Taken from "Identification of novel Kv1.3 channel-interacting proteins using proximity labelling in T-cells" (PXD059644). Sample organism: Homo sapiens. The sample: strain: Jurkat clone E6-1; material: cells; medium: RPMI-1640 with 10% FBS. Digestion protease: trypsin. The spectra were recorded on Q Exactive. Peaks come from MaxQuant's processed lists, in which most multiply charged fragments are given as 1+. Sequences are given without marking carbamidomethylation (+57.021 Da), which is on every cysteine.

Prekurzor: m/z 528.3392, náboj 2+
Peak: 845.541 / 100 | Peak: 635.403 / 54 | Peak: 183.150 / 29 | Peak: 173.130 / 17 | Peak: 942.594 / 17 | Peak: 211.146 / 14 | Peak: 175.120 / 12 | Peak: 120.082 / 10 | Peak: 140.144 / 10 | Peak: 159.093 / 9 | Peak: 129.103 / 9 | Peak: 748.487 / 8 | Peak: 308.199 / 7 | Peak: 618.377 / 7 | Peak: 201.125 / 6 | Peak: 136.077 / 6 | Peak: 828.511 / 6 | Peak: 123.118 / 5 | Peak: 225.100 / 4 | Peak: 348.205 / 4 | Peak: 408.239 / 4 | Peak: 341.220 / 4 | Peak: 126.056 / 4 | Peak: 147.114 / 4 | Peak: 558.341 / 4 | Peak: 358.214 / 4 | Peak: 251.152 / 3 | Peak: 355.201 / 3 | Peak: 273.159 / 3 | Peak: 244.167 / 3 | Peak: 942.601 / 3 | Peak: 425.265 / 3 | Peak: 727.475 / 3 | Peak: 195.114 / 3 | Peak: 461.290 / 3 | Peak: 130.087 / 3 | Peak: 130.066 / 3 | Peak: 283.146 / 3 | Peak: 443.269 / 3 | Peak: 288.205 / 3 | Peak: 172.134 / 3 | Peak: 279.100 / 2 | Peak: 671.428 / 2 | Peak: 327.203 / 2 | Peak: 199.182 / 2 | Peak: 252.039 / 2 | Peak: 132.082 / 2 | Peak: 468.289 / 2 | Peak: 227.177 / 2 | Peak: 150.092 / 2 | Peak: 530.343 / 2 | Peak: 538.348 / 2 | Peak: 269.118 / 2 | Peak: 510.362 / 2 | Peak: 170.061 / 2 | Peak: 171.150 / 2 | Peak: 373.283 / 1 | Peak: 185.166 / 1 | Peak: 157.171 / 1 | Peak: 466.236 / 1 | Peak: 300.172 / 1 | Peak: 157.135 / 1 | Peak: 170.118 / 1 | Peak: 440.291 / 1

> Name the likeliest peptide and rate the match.
LPPLPLHIR (99%)

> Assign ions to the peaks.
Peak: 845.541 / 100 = y7 | Peak: 635.403 / 54 = y5 | Peak: 183.150 / 29 = a2 | Peak: 173.130 / 17 = n/a | Peak: 942.594 / 17 = y8 | Peak: 211.146 / 14 = b2 | Peak: 175.120 / 12 = y1 | Peak: 120.082 / 10 = n/a | Peak: 140.144 / 10 = n/a | Peak: 159.093 / 9 = n/a | Peak: 129.103 / 9 = n/a | Peak: 748.487 / 8 = y6 | Peak: 308.199 / 7 = b3 | Peak: 618.377 / 7 = y5-NH3 | Peak: 201.125 / 6 = n/a | Peak: 136.077 / 6 = n/a | Peak: 828.511 / 6 = y7-NH3 | Peak: 123.118 / 5 = n/a | Peak: 225.100 / 4 = n/a | Peak: 348.205 / 4 = int. PLH | Peak: 408.239 / 4 = y3-NH3 | Peak: 341.220 / 4 = n/a | Peak: 126.056 / 4 = n/a | Peak: 147.114 / 4 = n/a | Peak: 558.341 / 4 = int. PLPLH | Peak: 358.214 / 4 = n/a | Peak: 251.152 / 3 = int. LH | Peak: 355.201 / 3 = n/a | Peak: 273.159 / 3 = n/a | Peak: 244.167 / 3 = n/a | Peak: 942.601 / 3 = n/a | Peak: 425.265 / 3 = y3 | Peak: 727.475 / 3 = n/a | Peak: 195.114 / 3 = int. PP | Peak: 461.290 / 3 = int. LPLH | Peak: 130.087 / 3 = n/a | Peak: 130.066 / 3 = n/a | Peak: 283.146 / 3 = n/a | Peak: 443.269 / 3 = n/a | Peak: 288.205 / 3 = y2 | Peak: 172.134 / 3 = n/a | Peak: 279.100 / 2 = n/a | Peak: 671.428 / 2 = int. PLPLHI | Peak: 327.203 / 2 = n/a | Peak: 199.182 / 2 = n/a | Peak: 252.039 / 2 = n/a | Peak: 132.082 / 2 = n/a | Peak: 468.289 / 2 = n/a | Peak: 227.177 / 2 = n/a | Peak: 150.092 / 2 = n/a | Peak: 530.343 / 2 = n/a | Peak: 538.348 / 2 = y4 | Peak: 269.118 / 2 = n/a | Peak: 510.362 / 2 = n/a | Peak: 170.061 / 2 = n/a | Peak: 171.150 / 2 = n/a | Peak: 373.283 / 1 = n/a | Peak: 185.166 / 1 = n/a | Peak: 157.171 / 1 = n/a | Peak: 466.236 / 1 = n/a | Peak: 300.172 / 1 = n/a | Peak: 157.135 / 1 = n/a | Peak: 170.118 / 1 = n/a | Peak: 440.291 / 1 = n/a

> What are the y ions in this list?
y1, y2, y3, y4, y5, y6, y7 and y8.

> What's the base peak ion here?
m/z 845.541 is identified as y7, representing the last 7 residues (PLPLHIR), charge 1+.